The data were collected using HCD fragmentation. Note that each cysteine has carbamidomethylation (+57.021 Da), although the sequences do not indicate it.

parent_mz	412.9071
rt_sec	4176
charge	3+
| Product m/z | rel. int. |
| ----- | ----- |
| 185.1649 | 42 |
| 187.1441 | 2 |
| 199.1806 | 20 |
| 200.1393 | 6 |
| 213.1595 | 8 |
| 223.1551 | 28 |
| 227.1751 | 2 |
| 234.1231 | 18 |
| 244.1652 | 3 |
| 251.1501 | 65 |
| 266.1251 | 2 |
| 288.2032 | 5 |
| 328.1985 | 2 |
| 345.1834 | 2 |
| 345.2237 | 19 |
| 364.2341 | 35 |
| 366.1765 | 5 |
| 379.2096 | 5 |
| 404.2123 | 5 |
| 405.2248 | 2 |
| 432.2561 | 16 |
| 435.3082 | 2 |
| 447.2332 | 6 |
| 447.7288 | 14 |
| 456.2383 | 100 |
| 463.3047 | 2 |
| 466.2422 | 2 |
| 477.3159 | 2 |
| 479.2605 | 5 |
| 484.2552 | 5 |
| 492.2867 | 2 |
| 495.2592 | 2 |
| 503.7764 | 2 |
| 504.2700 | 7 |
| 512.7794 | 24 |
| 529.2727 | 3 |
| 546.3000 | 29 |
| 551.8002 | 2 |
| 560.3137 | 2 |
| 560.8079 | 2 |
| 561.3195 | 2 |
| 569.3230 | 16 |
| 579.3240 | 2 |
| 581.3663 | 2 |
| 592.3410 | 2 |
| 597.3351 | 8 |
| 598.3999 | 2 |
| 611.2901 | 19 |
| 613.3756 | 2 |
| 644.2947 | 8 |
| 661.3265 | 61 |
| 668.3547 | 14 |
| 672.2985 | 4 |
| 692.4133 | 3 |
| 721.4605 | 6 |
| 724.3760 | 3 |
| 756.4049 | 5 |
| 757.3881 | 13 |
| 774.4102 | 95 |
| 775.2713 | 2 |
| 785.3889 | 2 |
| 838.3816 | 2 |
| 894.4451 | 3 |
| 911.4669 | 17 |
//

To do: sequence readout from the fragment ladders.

A neutral mass of 1235.699 Da follows from the precursor at m/z 412.9071 with charge 3+.

y series, C-terminal end first, starting from the mass of water plus a proton (19.018):
y2 288.2032: +269.1854 = a mass that would fit L/I + R
y3 345.2237: +57.0205 = G
y4 432.2561: +87.0324 = S
y5 546.3000: +114.0439 = N
y6 661.3265: +115.0265 = D
y7 774.4102: +113.0837 = L/I
y8 911.4669: +137.0567 = H
Difference between MH+ and the last y ion: 325.24 = a stretch that the mass alone does not identify

From a start of one proton (1.007), the b ions read from the N-terminal end:
b2 213.1595: +212.1522 = a mass that would fit L/I + V
b4 463.3047: +250.1452 = a mass that would fit H + L/I

b 213.1595 plus y 911.4669 differs from the neutral mass plus two protons by 113.09 = L/I

From these steps alone: {212.1522}LHLDNSG{269.1854}. Any L could be I.

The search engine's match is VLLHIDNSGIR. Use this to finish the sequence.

212.1522 = VL (calculated 212.152)
269.1854 = IR (calculated 269.185)
Its calculated mass is 1235.699 Da, and the precursor gives 1235.699.

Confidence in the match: 99%
Assignments: 185.16: a2, 199.18: internal-LL-CO, 213.16: b2, 223.16: internal-LH-CO, 227.18: internal-LL, 251.15: internal-LH, 288.20: y2, 328.20: y3-NH3, 345.22: y3, 364.23: internal-LLH, 366.18: internal-HID, 432.26: y4, 435.31: a4, 447.23: y8-H2O^2, 447.73: y8-NH3^2, 456.24: y8^2, 463.30: b4, 477.32: internal-LLHI, 479.26: internal-LHID, 503.78: y9-H2O^2, 504.27: y9-NH3^2, 512.78: y9^2, 529.27: y5-NH3, 546.30: y5, 560.31: y10-H2O^2, 560.81: y10-NH3^2, 569.32: y10^2, 644.29: y6-NH3, 661.33: y6, 756.40: y7-H2O, 757.39: y7-NH3, 774.41: y7, 894.45: y8-NH3, 911.47: y8